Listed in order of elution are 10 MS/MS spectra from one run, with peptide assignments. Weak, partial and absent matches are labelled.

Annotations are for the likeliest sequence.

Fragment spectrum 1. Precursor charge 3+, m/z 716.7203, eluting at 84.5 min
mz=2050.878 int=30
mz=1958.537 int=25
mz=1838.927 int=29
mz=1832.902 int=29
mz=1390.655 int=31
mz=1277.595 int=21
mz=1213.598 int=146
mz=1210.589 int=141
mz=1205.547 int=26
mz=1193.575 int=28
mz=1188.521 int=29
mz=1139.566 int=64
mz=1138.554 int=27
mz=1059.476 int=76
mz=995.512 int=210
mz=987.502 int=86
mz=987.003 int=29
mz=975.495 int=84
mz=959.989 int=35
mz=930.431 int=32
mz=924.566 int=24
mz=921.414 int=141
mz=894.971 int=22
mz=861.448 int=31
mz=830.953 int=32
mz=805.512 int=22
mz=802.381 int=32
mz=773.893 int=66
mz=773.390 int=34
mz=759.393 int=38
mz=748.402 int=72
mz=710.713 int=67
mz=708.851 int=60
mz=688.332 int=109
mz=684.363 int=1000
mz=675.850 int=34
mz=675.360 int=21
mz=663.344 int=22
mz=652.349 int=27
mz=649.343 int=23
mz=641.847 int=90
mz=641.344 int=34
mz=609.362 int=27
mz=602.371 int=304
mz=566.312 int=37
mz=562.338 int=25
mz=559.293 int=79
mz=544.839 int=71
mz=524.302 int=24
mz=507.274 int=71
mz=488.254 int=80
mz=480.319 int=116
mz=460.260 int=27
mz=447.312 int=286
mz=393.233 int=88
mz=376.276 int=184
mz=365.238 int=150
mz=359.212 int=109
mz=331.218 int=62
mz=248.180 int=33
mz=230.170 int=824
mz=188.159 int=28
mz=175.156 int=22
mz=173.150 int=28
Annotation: 230.170: whole tag; 331.218: a1; 359.212: b1; 376.276: y1; 460.260: a2; 480.319: y4^2; 488.254: b2; 544.839: y5^2; 559.293: b3; 602.371: y3; 609.362: y6^2; 688.332: b4; 710.713: prec-NH3^3; 773.390: b9^2; 773.893: b9^2+i; 802.381: b5; 894.971: y11^2; 930.431: b6; 1059.476: b7; 1188.521: b8
Leading candidate: (tmt)-EEAENQEEK(tmt)PEK(tmt) selected as M+1
Match confidence: 0.99

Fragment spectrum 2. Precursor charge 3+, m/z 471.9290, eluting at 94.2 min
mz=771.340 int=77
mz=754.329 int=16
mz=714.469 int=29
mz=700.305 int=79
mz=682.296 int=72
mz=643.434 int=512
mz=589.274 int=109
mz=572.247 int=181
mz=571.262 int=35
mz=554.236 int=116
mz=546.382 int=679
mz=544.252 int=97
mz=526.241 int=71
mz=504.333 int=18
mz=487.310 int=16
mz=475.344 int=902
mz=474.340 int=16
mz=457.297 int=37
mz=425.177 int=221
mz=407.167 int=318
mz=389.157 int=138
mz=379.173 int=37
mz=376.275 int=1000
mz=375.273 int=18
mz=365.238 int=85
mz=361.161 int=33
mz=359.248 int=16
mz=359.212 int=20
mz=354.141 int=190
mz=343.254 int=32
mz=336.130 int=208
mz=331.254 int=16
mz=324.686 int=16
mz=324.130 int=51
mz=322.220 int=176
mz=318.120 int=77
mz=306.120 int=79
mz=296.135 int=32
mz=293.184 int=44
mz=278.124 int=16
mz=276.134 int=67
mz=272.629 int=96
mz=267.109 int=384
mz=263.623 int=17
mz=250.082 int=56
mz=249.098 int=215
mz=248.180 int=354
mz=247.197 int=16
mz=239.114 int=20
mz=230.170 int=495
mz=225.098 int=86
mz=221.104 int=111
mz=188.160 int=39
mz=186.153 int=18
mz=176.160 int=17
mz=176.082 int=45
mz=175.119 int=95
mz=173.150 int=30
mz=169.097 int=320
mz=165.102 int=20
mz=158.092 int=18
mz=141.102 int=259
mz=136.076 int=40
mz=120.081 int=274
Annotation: 120.081: Imm-F; 141.102: internal-AP-CO; 169.097: internal-AP; 225.098: internal-HS; 230.170: whole tag; 239.114: a2; 249.098: b2-H2O; 267.109: b2; 276.134: internal-FQ; 278.124: internal-HSA-H2O; 296.135: internal-HSA; 322.220: y4^2; 336.130: b3-H2O; 354.141: b3; 359.248: y1-NH3; 376.275: y1; 407.167: b4-H2O; 425.177: b4; 475.344: y2; 544.252: a5; 546.382: y3; 554.236: b5-H2O; 572.247: b5; 643.434: y4; 682.296: b6-H2O; 700.305: b6; 714.469: y5; 771.340: b7
Leading candidate: EHSAFQAPAVK(tmt)
Match confidence: 0.99

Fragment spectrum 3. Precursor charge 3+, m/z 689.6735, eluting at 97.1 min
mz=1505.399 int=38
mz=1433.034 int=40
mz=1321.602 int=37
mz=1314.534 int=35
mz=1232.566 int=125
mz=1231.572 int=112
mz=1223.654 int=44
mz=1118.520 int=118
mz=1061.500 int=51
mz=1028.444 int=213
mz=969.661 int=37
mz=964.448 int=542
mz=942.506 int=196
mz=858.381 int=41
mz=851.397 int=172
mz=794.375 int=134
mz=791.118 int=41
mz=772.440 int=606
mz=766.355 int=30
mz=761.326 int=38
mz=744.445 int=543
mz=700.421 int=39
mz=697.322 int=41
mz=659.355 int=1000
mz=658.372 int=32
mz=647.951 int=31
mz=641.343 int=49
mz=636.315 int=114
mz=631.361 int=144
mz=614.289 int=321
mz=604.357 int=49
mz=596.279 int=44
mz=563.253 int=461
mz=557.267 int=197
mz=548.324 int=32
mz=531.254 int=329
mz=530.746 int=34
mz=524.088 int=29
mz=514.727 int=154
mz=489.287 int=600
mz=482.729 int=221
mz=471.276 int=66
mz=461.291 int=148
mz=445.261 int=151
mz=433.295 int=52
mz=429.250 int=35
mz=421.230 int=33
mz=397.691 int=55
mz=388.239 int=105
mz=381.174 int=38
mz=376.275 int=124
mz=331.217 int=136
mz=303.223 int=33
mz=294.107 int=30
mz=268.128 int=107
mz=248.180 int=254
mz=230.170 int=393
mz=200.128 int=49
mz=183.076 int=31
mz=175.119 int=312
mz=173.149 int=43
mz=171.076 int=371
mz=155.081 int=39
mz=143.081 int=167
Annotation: 143.081: internal-P(ox)G-CO; 155.081: internal-GP; 171.076: internal-P(ox)G; 175.119: y1; 230.170: whole tag; 268.128: internal-P(ox)GP; 303.223: a1; 331.217: b1; 381.174: internal-P(ox)GPP(ox); 388.239: b2; 461.291: a3; 471.276: b3-H2O; 482.729: y10-CH4SO^2; 489.287: b3; 514.727: y10^2; 531.254: y11-CH4SO^2; 557.267: y5; 563.253: y11^2; 596.279: y6-H2O; 614.289: y6; 631.361: a5; 641.343: b5-H2O; 659.355: b5; 697.322: y7-CH4SO; 744.445: a6; 761.326: y7; 772.440: b6; 794.375: y8-CH4SO; 851.397: y9-CH4SO; 858.381: y8; 942.506: b8; 964.448: y10-CH4SO; 1028.444: y10; 1061.500: y11-CH4SO; 1118.520: y12-CH4SO; 1231.572: y13-CH4SO; 1232.566: y13-CH4SO+i
Leading candidate: (tmt)-TGTP(ox)GLP(ox)GPP(ox)GPM(ox)GPP(ox)GDR
Match confidence: 0.70
Lower-ranked matches: another sequence or form [0.30]

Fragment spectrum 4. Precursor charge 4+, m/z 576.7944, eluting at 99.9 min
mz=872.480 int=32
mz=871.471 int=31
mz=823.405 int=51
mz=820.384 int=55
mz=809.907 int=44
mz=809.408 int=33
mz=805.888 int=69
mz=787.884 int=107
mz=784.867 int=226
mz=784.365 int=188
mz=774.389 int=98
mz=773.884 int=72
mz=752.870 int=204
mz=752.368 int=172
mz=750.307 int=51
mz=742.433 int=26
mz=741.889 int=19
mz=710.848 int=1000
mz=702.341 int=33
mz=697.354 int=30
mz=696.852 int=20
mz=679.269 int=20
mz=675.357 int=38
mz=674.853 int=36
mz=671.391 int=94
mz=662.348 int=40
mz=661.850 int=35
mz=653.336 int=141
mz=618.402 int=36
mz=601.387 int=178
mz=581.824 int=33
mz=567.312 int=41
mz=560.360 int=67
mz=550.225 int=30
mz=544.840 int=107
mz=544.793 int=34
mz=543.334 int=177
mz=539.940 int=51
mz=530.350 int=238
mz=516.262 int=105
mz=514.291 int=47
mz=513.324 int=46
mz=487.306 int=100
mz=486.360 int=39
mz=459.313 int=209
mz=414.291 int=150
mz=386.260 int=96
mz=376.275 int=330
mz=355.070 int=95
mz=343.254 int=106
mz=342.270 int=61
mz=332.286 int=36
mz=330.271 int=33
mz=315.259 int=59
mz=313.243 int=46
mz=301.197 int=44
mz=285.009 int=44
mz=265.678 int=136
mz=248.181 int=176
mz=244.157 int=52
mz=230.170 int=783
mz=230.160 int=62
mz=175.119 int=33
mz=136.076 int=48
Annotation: 136.076: Imm-Y; 230.170: whole tag; 315.259: a1; 343.254: b1; 376.275: y1; 414.291: b2; 514.291: b7^2; 543.334: b3; 550.225: internal-RYDD; 653.336: b9^2; 671.391: b4; 702.341: b10-NH3^2; 710.848: b10^2; 742.433: b5; 784.365: b11^2; 784.867: b11^2+i; 871.471: b6; 872.480: b6+i
Leading candidate: (tmt)-LAEQAERYDDM(ox)ASAMK(tmt) selected as M+1
Match confidence: 0.80
Lower-ranked matches: (tmt)-LAEQAERYDDMASAM(ox)K(tmt) selected as M+1 [0.15]

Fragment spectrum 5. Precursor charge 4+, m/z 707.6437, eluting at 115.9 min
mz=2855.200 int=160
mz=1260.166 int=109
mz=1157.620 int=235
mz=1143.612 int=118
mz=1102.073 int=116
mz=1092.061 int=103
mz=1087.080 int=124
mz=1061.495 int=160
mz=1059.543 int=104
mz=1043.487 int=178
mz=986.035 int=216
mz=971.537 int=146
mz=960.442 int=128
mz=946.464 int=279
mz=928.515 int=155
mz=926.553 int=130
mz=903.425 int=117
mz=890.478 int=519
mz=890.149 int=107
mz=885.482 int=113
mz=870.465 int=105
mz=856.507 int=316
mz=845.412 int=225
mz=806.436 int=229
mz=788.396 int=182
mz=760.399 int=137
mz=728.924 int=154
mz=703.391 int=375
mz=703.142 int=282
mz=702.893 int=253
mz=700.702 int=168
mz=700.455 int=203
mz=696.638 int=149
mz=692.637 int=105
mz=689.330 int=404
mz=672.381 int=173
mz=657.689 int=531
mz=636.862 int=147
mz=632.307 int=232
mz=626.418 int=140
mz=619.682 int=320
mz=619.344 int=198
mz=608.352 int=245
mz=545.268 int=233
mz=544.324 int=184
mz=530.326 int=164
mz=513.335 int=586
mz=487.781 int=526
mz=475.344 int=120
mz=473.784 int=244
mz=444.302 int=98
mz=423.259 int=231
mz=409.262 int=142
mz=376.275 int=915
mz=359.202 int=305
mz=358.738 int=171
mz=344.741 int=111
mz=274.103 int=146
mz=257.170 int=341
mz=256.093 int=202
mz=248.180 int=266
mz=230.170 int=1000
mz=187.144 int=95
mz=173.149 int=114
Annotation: 230.170: whole tag; 257.170: y2^2; 358.738: b2^2; 376.275: y1; 423.259: b3^2; 487.781: b4^2; 513.335: y2; 544.324: b5^2; 608.352: b6^2; 619.344: b13^3; 619.682: b13^3+i; 626.418: y3; 636.862: b7^2; 657.689: b14^3; 672.381: b8^2; 700.702: b15^3; 702.893: prec-H2O^4; 703.142: prec-NH3^4; 703.391: prec-NH3^4+i; 728.924: b9^2; 806.436: y13^2; 856.507: y5; 870.465: y14^2; 928.515: b13^2; 971.537: y6; 986.035: b14^2; 1092.061: b16-H2O^2; 1157.620: b17^2
Leading candidate: (tmt)-K(tmt)EEELQGALARGDDETLHK(tmt) selected as M+1
Match confidence: 0.99

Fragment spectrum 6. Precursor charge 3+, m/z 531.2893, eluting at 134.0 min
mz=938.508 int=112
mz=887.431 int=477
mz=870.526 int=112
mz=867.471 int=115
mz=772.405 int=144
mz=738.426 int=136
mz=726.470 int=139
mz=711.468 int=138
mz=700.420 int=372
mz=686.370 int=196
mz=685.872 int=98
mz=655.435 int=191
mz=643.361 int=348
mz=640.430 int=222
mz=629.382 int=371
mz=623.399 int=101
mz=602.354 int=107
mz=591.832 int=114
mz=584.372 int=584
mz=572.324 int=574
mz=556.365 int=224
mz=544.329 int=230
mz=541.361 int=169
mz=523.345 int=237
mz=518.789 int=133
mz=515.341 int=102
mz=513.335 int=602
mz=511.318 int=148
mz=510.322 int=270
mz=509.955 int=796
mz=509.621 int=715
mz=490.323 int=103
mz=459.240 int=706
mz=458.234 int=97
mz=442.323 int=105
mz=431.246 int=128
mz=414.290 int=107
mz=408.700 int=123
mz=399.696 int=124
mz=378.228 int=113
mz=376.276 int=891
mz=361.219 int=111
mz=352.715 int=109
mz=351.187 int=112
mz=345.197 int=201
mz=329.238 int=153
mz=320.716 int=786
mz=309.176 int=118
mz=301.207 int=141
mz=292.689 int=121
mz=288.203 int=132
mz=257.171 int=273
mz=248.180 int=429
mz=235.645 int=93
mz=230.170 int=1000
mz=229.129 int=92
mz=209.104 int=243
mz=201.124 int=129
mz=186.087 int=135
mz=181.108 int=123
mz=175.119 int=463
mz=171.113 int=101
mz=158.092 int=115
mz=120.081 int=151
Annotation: 158.092: y1-NH3; 175.119: y1; 230.170: whole tag; 288.203: y2; 320.716: y5-CH4SO^2; 345.197: b1; 352.715: y5^2; 431.246: a2; 459.240: b2; 509.621: prec-CH4SO^3; 509.955: prec-CH4SO^3+i; 544.329: a3; 572.324: b3; 640.430: y5-CH4SO; 643.361: b4; 772.405: b5; 887.431: b6
Leading candidate: (tmt)-DNLAEDIM(ox)RLR selected as M+1
Match confidence: 0.99

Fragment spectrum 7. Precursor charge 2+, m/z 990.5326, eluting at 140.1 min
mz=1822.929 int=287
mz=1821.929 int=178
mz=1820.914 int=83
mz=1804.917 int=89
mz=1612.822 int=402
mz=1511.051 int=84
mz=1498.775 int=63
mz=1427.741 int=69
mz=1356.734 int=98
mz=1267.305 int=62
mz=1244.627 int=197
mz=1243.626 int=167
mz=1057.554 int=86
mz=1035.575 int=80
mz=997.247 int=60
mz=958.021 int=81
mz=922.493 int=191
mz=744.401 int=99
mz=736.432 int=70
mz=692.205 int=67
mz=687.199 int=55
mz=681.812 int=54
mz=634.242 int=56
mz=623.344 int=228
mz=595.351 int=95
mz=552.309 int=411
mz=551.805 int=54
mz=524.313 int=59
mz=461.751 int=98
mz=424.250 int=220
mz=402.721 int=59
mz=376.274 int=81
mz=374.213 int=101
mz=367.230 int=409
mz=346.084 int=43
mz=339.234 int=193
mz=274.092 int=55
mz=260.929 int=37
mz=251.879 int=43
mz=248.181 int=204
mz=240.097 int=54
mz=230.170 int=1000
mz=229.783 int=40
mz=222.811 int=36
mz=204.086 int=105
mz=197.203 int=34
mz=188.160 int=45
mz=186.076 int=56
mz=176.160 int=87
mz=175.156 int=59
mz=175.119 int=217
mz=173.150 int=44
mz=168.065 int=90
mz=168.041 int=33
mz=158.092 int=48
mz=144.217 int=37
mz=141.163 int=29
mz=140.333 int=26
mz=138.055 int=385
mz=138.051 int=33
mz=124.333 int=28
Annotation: 158.092: y1-NH3; 175.119: y1; 230.170: whole tag; 339.234: a1; 367.230: b1; 374.213: y3; 424.250: b2; 524.313: a3; 552.309: b3; 595.351: a4; 623.344: b4; 736.432: b5; 744.401: y6; 922.493: b7; 1035.575: b8; 1057.554: y9; 1243.626: y11; 1244.627: y11+i; 1427.741: y13; 1612.822: y15; 1804.917: b15
Leading candidate: (tmt)-HGQALGELAEQLEQAR selected as M+1
Match confidence: 0.99

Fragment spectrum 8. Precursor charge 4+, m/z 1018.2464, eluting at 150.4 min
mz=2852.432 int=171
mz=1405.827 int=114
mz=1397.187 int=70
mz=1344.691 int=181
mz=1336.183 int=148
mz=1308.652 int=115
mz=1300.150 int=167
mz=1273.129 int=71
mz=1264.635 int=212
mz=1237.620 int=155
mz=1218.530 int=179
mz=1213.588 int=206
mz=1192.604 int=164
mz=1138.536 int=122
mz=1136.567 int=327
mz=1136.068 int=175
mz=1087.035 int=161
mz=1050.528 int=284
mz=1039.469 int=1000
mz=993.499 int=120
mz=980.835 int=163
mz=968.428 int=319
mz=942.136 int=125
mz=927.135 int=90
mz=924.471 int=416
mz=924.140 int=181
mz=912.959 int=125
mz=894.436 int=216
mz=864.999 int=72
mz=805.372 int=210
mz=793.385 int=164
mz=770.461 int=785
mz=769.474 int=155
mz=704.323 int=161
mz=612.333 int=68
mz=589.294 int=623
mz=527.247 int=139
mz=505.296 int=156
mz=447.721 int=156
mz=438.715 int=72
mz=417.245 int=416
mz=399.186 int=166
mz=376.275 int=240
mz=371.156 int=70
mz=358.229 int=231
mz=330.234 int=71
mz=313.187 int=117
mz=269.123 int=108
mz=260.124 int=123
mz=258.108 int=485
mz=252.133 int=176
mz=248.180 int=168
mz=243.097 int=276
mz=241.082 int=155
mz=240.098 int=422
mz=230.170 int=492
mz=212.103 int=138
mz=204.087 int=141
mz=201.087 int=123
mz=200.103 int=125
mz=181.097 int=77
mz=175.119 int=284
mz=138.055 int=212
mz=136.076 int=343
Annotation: 136.076: Imm-Y; 175.119: y1; 200.103: internal-GAA; 230.170: whole tag; 330.234: a1; 358.229: b1; 417.245: y3; 505.296: b2; 589.294: y5; 612.333: internal-PC(cam)VVR; 704.323: y6; 793.385: b4; 805.372: y7; 894.436: b5; 912.959: b13^2; 968.428: y8; 993.499: b6; 1039.469: y9; 1050.528: b7; 1136.068: b17^2; 1136.567: b17^2+i; 1138.536: y10; 1192.604: b18^2; 1213.588: b8; 1264.635: b20^2; 1300.150: b21^2
Leading candidate: (tmt)-QFC(cam)QTVGYPC(cam)VVRPSYVLSGAAM(ox)NVAYTDGDLER selected as M+1
Match confidence: 0.85
Lower-ranked matches: (tmt)-QFC(cam)QTVGYPC(cam)VVRPSYVLSGAAM(ox)N(deam)VAYTDGDLER [0.10]

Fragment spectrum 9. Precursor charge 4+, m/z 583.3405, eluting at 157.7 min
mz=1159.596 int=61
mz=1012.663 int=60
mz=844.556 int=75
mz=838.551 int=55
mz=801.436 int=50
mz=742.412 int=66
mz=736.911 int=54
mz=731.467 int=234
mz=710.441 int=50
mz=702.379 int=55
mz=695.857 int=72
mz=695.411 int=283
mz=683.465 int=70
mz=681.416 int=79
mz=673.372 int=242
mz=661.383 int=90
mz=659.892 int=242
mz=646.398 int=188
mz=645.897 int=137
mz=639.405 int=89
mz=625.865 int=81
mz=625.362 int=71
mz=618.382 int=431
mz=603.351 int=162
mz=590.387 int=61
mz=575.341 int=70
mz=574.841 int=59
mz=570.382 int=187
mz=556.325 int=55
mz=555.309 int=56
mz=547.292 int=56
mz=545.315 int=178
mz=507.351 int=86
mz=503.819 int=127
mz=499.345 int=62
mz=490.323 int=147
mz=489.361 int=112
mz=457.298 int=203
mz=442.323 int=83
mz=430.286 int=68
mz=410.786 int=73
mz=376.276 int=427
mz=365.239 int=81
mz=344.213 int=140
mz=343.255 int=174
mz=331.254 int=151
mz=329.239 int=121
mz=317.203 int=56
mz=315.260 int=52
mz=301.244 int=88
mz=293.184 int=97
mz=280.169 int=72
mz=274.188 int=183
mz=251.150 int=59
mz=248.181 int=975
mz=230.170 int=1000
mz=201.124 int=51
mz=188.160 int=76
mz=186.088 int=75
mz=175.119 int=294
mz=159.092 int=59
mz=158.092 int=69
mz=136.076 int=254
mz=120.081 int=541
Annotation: 120.081: Imm-F; 136.076: Imm-Y; 230.170: whole tag; 315.260: a1; 343.255: b1; 376.276: y1; 410.786: y3^2; 490.323: b2; 503.819: y5^2; 590.387: a3; 618.382: b3; 731.467: b4; 844.556: b5
Leading candidate: (tmt)-IFQILYAN(deam)EGESK(tmt)K(tmt) selected as M+2
Match confidence: 0.50
Lower-ranked matches: (tmt)-IFQILYANEGESK(tmt)K(tmt) selected as M+3 [0.40]

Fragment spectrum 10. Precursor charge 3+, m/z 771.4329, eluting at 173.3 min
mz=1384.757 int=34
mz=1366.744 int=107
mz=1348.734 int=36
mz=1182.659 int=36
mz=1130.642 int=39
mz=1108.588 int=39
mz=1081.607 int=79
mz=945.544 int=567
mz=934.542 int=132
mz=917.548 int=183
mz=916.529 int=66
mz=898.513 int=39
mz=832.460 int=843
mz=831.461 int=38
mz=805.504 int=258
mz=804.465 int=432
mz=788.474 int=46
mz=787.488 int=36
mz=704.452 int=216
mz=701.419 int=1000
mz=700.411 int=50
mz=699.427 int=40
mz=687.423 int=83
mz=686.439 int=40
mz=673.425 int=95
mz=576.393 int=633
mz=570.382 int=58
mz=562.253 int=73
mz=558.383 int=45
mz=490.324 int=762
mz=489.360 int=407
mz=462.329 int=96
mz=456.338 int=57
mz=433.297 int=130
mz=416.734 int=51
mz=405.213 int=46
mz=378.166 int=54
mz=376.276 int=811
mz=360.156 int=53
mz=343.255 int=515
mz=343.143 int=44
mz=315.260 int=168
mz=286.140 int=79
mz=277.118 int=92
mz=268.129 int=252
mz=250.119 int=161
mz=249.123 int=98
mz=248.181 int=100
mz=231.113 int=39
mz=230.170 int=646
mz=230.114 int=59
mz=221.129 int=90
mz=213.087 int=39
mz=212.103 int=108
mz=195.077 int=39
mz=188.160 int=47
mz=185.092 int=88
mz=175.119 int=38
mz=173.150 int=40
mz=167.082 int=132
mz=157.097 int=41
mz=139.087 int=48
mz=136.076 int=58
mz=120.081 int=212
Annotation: 120.081: Imm-F; 157.097: internal-PS-CO; 167.082: internal-PS-H2O; 185.092: internal-PS; 212.103: internal-PN; 221.129: internal-TF-CO; 230.114: internal-TQ; 230.170: whole tag; 231.113: internal-TF-H2O; 249.123: internal-TF; 268.129: internal-PST-H2O; 277.118: internal-FE; 286.140: internal-PST; 315.260: a1; 343.143: internal-PNM; 343.255: b1; 360.156: internal-TFE-H2O; 376.276: y1; 378.166: internal-TFE; 462.329: a2; 489.360: y2; 490.324: b2; 558.383: y3-H2O; 562.253: internal-PSTFE; 576.393: y3; 673.425: a4; 686.439: y4-H2O; 687.423: y4-NH3; 701.419: b4; 704.452: y4; 787.488: y5-H2O; 788.474: y5-NH3; 804.465: a5; 805.504: y5; 832.460: b5; 916.529: y6-H2O; 917.548: a6; 934.542: y6; 945.544: b6; 1081.607: y7; 1182.659: y8; 1348.734: y10-H2O; 1366.744: y10
Leading candidate: (tmt)-LFPNMLPSTFETQSLK(tmt) selected as M+1
Match confidence: 0.99

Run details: This sample is of Homo sapiens origin. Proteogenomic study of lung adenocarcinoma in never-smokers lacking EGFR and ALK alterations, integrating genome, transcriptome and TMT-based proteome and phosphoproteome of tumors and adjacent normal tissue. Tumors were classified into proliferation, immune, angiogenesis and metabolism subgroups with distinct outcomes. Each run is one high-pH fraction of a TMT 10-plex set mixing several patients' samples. Recorded for this sample: material: lung tissue; clinical group: never-smoker lung adenocarcinoma without EGFR or ALK alteration; extract: tryptic peptides, high-pH reversed-phase fraction, global proteome; fraction: 2. Cleavage enzyme: trypsin. Acquisition: HCD on Q Exactive.